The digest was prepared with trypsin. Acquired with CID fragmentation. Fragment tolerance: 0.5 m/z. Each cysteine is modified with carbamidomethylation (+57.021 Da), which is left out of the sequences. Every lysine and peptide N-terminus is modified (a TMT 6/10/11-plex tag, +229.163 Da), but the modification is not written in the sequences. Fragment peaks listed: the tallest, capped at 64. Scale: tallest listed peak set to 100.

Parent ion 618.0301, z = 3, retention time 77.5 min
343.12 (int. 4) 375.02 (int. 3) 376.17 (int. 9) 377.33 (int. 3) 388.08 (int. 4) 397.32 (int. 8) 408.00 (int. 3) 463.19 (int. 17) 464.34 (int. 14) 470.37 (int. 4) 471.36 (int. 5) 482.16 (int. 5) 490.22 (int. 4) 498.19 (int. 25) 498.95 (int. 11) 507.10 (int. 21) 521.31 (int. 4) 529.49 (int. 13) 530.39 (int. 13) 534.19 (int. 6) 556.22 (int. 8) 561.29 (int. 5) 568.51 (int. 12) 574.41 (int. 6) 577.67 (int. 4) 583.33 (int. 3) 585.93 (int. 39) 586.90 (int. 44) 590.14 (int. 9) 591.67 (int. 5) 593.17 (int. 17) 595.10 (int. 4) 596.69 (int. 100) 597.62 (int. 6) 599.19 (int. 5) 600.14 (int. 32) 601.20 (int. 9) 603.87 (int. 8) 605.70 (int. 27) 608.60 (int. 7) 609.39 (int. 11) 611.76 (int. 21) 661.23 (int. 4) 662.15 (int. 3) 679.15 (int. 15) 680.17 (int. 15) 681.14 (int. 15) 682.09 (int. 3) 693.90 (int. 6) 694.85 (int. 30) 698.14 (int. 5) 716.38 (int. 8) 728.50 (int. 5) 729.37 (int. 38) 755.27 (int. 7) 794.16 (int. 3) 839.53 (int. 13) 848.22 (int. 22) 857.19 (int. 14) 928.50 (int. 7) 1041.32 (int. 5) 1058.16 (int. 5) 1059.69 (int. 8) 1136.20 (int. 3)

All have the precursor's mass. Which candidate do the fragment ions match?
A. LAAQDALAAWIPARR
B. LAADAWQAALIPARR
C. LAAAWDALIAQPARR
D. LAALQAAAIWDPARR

C
Matched b and y ions: 6 for A, 8 for B, 11 for C and 4 for D.

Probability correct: 99%
What each peak is:
* 463.19 = y8++
* 343.12 = b1+
* 928.50 = b7+
* 521.31 = b8++
* 609.39 = y5-H2O+
* 498.19 = y9++ or y14-H2O+++
* 839.53 = b14++ or b6-H2O+